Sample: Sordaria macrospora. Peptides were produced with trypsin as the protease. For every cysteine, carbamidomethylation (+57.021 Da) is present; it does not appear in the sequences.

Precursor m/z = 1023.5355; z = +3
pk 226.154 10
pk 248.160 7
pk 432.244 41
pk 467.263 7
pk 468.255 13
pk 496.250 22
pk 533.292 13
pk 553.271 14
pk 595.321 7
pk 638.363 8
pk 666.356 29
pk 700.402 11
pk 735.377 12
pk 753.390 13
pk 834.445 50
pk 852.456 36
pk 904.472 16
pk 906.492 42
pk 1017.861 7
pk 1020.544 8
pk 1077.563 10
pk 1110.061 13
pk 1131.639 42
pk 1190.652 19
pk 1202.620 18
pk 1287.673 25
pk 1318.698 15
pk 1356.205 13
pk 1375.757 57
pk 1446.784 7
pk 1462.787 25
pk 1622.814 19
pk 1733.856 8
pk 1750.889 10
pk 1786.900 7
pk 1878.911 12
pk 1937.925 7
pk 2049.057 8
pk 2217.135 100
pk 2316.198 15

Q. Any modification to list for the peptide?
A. The answer is no.

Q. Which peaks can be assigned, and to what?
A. PK internal (226.154); y2 (248.160); y4 (432.244); PAGLQ internal (467.263); a5 (468.255); b5 (496.250); y5 (533.292); b6 (553.271); PAGLQQ internal (595.321); a7 (638.363); b7 (666.356); PKPLYT internal (700.402); b8-H2O (735.377); b8 (753.390); b9-H2O (834.445); b9 (852.456); y8 (906.492); precursor-NH3+++ (1017.861); b11 (1020.544); b12 (1077.563); y10 (1131.639); b13 (1190.652); b14 (1318.698); y12 (1375.757); y13 (1462.787); y14 (1622.814); y15-NH3 (1733.856); y15 (1750.889); y18 (2049.057); y20 (2217.135); y21 (2316.198)

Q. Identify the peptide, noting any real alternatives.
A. TGTVHGISVPAGLQQCSPFPKPLYTPSTK
Confidence: confident, 99%

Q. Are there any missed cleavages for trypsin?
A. Missed sites: 0.

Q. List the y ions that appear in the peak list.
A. y2, y4, y5, y8, y10, y12, y13, y14, y15, y18, y20 and y21.

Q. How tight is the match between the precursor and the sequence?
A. Computed m/z 1023.5340, giving +1.5 ppm error.